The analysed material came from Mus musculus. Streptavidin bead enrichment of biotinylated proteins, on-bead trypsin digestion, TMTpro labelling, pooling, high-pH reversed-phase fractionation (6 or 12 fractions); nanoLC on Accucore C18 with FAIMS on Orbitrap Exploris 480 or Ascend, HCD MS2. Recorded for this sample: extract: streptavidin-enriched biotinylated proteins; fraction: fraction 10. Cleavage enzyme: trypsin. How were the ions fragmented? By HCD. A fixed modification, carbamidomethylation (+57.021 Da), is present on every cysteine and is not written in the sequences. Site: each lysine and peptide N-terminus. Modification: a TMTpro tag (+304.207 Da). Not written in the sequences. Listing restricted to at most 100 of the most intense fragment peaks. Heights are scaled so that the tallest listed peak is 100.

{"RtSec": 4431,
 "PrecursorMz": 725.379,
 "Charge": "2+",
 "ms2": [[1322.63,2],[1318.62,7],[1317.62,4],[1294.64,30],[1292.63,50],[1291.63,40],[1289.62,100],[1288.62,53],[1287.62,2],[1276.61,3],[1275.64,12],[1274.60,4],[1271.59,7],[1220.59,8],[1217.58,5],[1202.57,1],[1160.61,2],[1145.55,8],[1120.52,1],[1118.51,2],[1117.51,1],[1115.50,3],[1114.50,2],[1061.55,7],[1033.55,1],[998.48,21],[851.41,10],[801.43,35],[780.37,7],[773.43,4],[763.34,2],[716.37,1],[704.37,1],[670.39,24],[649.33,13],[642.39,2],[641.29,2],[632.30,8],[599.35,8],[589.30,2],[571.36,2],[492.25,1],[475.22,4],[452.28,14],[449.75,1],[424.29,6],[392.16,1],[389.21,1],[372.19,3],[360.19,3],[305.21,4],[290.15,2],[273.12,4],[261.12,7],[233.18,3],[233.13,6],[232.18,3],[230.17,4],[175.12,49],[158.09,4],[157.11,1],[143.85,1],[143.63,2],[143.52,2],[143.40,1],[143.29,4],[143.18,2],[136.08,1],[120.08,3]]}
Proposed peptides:
  FFAMPYVDR - 99%
Modifications: only the fixed ones
Elemental formula: C63[13C]7H101N13[15N]2O16S
Theoretical neutral mass: 1448.7447 Da
Share of listed intensity explained: 41%
Backbone bonds with an ion: 7 of 8
From protein: Large ribosomal subunit protein uL29m (Mrpl47, Q8K2Y7)
Position in protein: 201-209
Protein's organism: Mus musculus
Measured neutral mass: 1448.743 Da
Explained peaks: 175.12: y1, 290.15: y2, 389.21: y3, 649.33: y5, 780.37: y6, 851.41: y7, 998.48: y8, 452.28: b1, 599.35: b2, 670.39: b3, 801.43: b4, 1061.55: b6, 1160.61: b7, 1275.64: b8, 157.11: y1-18, 158.09: y1-17, 273.12: y2-17, 372.19: y3-17, 632.30: y5-17, 763.34: y6-17, 424.29: a1, 571.36: a2, 642.39: a3, 773.43: a4, 1033.55: a6, 716.37: precursor-18^2+, 360.19: int(PYV), 392.16: int(MPY), 475.22: int(PYVD), 120.08: immonium F, 136.08: immonium Y, 305.21: intact tag